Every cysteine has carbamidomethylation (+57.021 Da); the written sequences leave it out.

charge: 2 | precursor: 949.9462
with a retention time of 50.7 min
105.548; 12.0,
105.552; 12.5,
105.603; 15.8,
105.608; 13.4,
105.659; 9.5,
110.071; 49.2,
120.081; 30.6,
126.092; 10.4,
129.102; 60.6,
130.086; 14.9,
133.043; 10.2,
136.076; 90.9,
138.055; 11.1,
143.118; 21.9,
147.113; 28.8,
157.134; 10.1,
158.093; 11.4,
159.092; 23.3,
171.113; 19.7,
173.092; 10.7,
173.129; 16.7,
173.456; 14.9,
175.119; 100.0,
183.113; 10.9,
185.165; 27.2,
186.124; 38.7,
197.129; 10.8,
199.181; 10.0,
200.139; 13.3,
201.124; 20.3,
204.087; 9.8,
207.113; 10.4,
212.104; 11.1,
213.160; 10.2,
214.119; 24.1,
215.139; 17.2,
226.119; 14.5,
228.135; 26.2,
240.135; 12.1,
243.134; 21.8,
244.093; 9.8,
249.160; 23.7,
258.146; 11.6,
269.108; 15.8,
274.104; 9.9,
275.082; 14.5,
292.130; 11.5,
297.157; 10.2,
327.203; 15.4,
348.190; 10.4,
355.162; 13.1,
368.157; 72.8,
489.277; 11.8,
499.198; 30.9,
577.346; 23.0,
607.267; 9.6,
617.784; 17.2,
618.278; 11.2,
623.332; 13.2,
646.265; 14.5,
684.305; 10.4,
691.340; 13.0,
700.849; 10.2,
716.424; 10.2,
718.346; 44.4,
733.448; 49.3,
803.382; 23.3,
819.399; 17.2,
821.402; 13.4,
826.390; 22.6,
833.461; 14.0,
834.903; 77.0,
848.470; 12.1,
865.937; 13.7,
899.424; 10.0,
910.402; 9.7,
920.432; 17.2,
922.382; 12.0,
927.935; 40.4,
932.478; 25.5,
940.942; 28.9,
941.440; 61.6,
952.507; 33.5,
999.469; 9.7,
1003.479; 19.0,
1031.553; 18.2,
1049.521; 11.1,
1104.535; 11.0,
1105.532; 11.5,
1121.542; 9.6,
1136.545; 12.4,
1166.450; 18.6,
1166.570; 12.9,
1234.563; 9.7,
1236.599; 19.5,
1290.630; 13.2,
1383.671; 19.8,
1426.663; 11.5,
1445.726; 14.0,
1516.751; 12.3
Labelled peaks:
H immonium	110.071
F immonium	120.081
y(1)-NH3	158.093
y(1)	175.119
b(3)	368.157
b(4)	499.198
y(5)	577.346
b(5)	646.265
y(11)(2+)	700.849
y(6)-NH3	716.424
y(6)	733.448
y(13)-NH3(2+)	826.390
y(13)(2+)	834.903
y(7)	848.470
y(14)(2+)	899.424
b(7)	922.382
p-H2O(2+)	940.942
p-NH3(2+)	941.440
b(9)	1166.450
y(10)-NH3	1236.599
y(11)-NH3	1383.671
What it could be:
1) TEHMFFEEDRIAAFR (near certain, 99%)
Modified residues: none | Precursor mass error: -0.1 ppm | Explained intensity: 34% | Observed mass: 1897.878 Da

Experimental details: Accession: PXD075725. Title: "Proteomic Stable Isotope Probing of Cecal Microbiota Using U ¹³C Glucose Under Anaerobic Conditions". Sample details: organism: mouse cecal microbiota; treatment: 100% U-13C glucose labelling; medium: deoxygenated M9 medium with 0.3 g/L sodium thioglycolate; setting: anaerobic incubation. The protein sample was treated with trypsin for digestion. Acquired on Orbitrap Fusion Lumos with HCD.